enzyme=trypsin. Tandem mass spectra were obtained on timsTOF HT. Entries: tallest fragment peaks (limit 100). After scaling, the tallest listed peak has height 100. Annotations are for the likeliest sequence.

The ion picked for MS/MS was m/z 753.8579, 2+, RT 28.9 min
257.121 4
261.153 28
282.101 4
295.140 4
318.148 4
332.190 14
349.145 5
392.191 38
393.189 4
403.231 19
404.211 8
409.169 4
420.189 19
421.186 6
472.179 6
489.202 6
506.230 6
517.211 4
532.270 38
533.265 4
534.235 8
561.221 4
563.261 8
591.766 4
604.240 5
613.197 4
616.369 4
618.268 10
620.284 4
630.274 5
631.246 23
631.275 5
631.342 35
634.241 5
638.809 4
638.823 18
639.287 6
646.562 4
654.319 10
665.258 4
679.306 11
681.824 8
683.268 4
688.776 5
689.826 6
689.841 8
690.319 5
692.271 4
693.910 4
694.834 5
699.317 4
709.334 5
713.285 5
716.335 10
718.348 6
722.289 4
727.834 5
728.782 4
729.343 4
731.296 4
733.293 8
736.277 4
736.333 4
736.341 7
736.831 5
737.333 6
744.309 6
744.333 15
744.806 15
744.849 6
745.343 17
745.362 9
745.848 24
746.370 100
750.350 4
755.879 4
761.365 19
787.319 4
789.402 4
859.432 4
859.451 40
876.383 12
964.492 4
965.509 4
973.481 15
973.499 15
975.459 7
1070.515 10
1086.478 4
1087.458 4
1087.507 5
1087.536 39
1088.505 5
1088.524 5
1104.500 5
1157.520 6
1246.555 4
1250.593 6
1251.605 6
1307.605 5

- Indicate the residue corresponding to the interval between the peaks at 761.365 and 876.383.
  Peak-to-peak difference 115.018; matches aspartate (D), residue mass 115.027.

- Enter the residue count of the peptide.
  The peptide has 15 residues.

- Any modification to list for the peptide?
  Nope.

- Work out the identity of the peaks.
  257.121: b4
261.153: y2
332.190: y3
392.191: a5
403.231: y4
420.189: b5
517.211: b6-17
532.270: y5
534.235: b6
630.274: b7-18
631.246: b7-17
631.342: y6
654.319: y12(2+)
689.826: y13(2+)
709.334: y14-18(2+)
718.348: y14(2+)
729.343: y7-17
744.333: b8-17
744.849: precursor-18(2+)
745.343: precursor-17(2+)
745.848: precursor-17(2+) 13C
746.370: y7
761.365: b8
859.451: y8
876.383: b9
973.499: y9
975.459: b10
1070.515: y10-17
1086.478: b11-18
1087.458: b11-17
1087.536: y10
1104.500: b11
1157.520: b12-18
1246.555: b13
1250.593: y11
1251.605: y11 13C
1307.605: y12

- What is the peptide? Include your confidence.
  AGAGYNNIDVEAANK (high, 99%)

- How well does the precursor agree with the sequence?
  The m/z calculates to 753.8628, so the error is -6.5 ppm.

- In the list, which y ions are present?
  y2, y3, y4, y5, y6, y7, y8, y9, y10, y11, y12, y13 and y14.

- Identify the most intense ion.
  The identity of the m/z 746.370 peak is y7: the last 7 residues (DVEAANK), charge 1+.

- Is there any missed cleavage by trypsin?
  The peptide contains none.